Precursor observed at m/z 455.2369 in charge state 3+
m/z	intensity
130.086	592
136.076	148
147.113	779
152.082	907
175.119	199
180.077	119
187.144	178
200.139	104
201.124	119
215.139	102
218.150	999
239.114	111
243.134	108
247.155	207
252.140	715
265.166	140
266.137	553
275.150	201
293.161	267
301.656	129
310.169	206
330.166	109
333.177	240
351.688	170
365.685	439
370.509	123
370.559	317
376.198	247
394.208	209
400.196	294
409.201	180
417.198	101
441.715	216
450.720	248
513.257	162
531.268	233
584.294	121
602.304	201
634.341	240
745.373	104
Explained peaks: [(147.113, "y1 +K"), (218.150, "y2 +A"), (333.177, "y3 +D"), (634.341, "y6 +STL"), (180.077, "b1 +(+42.01)-H"), (293.161, "b2 +L"), (394.208, "b3 +T"), (531.268, "b4 +H"), (266.137, "b4 2+"), (602.304, "b5 +A"), (301.656, "b5 2+"), (365.685, "b6 2+ +Q"), (409.201, "b7 2+ +S"), (130.086, "y1-NH3"), (200.139, "y2-H2O"), (201.124, "y2-NH3"), (745.373, "y7-NH3"), (275.150, "b2-H2O"), (376.198, "b3-H2O"), (513.257, "b4-H2O"), (584.294, "b5-H2O"), (400.196, "b7-H2O 2+"), (450.720, "b8-H2O 2+"), (152.082, "a1"), (265.166, "a2"), (187.144, "LT-CO internal"), (215.139, "LT internal"), (239.114, "TH internal"), (330.166, "TLD internal"), (417.198, "STLD internal")]
Ranking: {"(+42.01)-HLTHAQSTLDAK": "99%"}
Modifications: acetylation on the N-terminus; Molecular formula: C58H94N18O20; Calculated mass: 1362.6892 Da; Error: -0.2 ppm; Intensity explained: 78%; Bonds covered: 10 of 11; Protein match: 3-beta-hydroxysteroid-Delta(8),Delta(7)-isomerase (EBP, Q15125); Organism: Homo sapiens; Precursor neutral mass: 1362.689 Da

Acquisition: The sample was sourced from Homo sapiens. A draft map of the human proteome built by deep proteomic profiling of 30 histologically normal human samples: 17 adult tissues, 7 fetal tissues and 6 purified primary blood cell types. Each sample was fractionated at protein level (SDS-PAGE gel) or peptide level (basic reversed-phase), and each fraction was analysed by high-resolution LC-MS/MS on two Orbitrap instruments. Recorded for this sample: clinical group: histologically normal; time: fetal; material: ovary; extract: SDS-PAGE gel protein fractionation; method: gel fractionation, LTQ Orbitrap Velos; fraction: 21. Digestion: trypsin. Note that fragmentation was by HCD.